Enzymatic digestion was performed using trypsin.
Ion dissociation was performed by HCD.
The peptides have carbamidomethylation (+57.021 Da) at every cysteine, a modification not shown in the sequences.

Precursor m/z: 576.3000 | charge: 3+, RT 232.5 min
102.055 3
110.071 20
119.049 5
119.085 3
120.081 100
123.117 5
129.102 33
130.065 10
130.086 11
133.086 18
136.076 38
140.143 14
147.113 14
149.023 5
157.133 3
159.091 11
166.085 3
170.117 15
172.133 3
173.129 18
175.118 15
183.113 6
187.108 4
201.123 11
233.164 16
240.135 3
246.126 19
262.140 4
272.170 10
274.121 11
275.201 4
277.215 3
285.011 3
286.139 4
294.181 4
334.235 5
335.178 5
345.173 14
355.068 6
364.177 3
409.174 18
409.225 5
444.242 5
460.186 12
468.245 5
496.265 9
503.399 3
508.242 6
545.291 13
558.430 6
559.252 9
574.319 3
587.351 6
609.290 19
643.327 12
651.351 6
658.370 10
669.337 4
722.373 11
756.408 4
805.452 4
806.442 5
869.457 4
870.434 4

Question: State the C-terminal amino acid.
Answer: Lysine, symbol K.

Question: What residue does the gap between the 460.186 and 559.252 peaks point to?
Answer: The step is 99.066; valine (V) has residue mass 99.068 and matches it.

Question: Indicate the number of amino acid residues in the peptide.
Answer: 15 amino acid residues.

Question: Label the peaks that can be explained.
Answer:
m/z 147.113: y1 +K
m/z 262.140: y2 +D
m/z 409.174: y3 +M[Oxidation]
m/z 508.242: y4 +V
m/z 609.290: y5 +T
m/z 722.373: y6 +I
m/z 274.121: b2 +CI
m/z 460.186: b4 +AD
m/z 559.252: b5 +V
m/z 129.102: y1-H2O
m/z 130.086: y1-NH3
m/z 444.242: y4-CH4SO
m/z 545.291: y5-CH4SO
m/z 246.126: a2
m/z 286.139: internal-ADV
m/z 120.081: F immonium

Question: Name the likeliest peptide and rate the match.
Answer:
#1 CIADVVSLFITVM[Oxidation]DK 0.90

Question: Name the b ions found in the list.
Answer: b2, b4 and b5.

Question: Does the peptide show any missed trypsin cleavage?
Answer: None.